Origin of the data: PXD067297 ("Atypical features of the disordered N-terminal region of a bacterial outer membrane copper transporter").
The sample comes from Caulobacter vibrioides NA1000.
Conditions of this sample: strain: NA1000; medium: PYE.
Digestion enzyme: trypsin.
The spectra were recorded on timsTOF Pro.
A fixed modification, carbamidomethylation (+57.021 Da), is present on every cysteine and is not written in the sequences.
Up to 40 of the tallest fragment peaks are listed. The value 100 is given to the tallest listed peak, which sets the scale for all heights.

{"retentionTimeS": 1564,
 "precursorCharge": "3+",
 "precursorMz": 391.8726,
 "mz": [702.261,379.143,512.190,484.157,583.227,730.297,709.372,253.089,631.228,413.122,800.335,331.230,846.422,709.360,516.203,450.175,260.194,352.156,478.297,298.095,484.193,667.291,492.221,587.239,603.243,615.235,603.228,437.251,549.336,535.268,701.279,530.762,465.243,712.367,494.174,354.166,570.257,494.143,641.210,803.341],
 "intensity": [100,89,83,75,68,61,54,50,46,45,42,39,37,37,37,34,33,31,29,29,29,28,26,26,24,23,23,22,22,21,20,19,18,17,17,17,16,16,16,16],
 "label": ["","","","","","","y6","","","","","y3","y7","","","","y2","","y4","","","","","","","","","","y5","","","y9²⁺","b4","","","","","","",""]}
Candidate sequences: {"LVDHCAFALK": "confident, 99%"}
Mods: only the fixed ones | Chemical formula: C53H84N14O14S | Precursor error: -4.5 ppm | Cleavages seen: 7 of 9 | From protein: Glutamate--tRNA ligase (gltX, Q9A721) | Protein positions: 362-371 | Precursor neutral mass: 1172.596 Da | Cleavage: one end was not made by the enzyme | Stretches of unproven order: V2-D3, L9-K10